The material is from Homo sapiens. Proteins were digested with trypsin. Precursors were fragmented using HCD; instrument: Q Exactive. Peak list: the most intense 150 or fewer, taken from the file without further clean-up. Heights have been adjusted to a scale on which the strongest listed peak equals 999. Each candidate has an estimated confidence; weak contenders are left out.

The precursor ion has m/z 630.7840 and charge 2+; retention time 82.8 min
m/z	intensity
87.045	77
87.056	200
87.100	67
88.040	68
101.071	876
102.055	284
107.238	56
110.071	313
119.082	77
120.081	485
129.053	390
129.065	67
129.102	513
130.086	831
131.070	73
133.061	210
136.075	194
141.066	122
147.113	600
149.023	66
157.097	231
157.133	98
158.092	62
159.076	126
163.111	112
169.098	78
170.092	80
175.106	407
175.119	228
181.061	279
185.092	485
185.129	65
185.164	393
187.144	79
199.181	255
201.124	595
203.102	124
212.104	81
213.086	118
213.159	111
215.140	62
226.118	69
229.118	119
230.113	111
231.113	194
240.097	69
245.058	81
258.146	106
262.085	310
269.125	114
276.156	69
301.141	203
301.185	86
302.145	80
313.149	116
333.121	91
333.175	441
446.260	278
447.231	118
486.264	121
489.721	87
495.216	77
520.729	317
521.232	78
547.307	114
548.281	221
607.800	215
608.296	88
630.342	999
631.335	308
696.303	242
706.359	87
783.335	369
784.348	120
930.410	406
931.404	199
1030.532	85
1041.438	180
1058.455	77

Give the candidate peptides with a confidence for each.
TTQFSC(+45.99)TLGEK (0.99)

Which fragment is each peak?
101.071 immonium Q, 102.055 immonium E, 120.081 immonium F, 129.102 y1-H2O+, 130.086 y1-NH3+, 147.113 y1+, 175.106 a2+, 185.092 b2-H2O+, 203.102 b2+, 258.146 y2-H2O+, 276.156 y2+, 313.149 b3-H2O+, 333.175 y3+, 446.260 y4+, 520.729 y9-H2O++, 521.232 y9-H2O++ isotope, 547.307 y5+, 696.303 y6+, 783.335 y7+, 930.410 y8+, 1041.438 y9-NH3+, 1058.455 y9+

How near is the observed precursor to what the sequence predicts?
The m/z calculates to 630.7836, so the error is +0.7 ppm.